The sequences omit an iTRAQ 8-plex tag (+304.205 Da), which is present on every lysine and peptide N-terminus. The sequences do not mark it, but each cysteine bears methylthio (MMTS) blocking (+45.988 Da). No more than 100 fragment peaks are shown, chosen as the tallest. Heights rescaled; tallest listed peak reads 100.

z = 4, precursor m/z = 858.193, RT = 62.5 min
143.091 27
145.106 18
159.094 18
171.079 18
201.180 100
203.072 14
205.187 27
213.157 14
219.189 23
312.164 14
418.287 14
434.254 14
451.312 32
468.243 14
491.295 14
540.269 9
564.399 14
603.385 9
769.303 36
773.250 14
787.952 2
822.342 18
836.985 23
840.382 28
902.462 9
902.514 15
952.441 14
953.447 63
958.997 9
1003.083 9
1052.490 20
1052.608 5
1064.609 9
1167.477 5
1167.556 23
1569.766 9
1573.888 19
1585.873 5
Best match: EGCEAIVDTGTSLMVGPVDEVRELQK (prob. 90%)
PTMs: only the fixed ones
Intensity explained: 37%
Bond coverage: 9 of 25
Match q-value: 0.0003
Protein: Cathepsin D (CTSD, P07339)
Residues: 288-313
Organism: Homo sapiens
Neutral mass: 3428.743 Da
Peak labels: y1 +K = 451.312, y11 = 1573.888, y12++ +V = 836.985, y13++ +M = 902.514, b1 +E = 434.254, b4 +GCE = 769.303, b6 +AI = 953.447, b7 +V = 1052.490, b8 +D = 1167.556, b5-H2O = 822.342, internal-PVDEV = 540.269

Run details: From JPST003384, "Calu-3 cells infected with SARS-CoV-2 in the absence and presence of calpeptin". Taxonomy: Homo sapiens. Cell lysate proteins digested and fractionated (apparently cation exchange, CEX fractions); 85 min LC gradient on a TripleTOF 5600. Sample conditions: strain: Calu-3; material: cells. Proteins were digested with trypsin. Spectra from TripleTOF 5600.